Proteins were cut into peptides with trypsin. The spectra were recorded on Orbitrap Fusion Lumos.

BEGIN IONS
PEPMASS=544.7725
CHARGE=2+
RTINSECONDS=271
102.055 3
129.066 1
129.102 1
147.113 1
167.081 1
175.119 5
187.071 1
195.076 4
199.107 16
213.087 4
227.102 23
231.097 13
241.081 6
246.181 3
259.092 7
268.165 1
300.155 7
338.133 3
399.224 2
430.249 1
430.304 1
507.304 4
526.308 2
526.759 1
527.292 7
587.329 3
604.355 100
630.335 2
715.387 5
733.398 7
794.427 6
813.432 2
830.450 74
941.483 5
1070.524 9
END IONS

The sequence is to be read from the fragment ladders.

Precursor: m/z 544.7725; charge: 2+; neutral mass: 1087.530 Da.

y series from the C-terminal end, starting value H2O + H+ (19.018):
y1 175.119: +156.101 = R
y? 507.304: +332.185 = a gap, not read here
y? 604.355: +97.051 = P
y? 733.398: +129.043 = E
y? 830.450: +97.052 = P
The gap from the last y ion to the whole peptide (MH+) is 258.09, which corresponds to perhaps E + E

These singly charged ions give only part of the sequence: (258.09 Da)PEP(332.185 Da)R.

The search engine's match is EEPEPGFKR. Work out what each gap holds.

The gap of 258.09 is EE, calculated 258.085.
The gap of 332.185 is GFK, calculated 332.185.
The peptide's calculated mass is 1087.530 Da.

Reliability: confident, 99%
Ion assignments: 102.055 = a1 | 175.119 = y1 | 199.107 = int EP-CO | 227.102 = int EP | 231.097 = a2 | 241.081 = b2-H2O | 259.092 = b2 | 338.133 = b3-H2O | 507.304 = y4 | 587.329 = y5-NH3 | 604.355 = y5 | 715.387 = y6-H2O | 733.398 = y6 | 813.432 = y7-NH3 | 830.450 = y7 | 941.483 = y8-H2O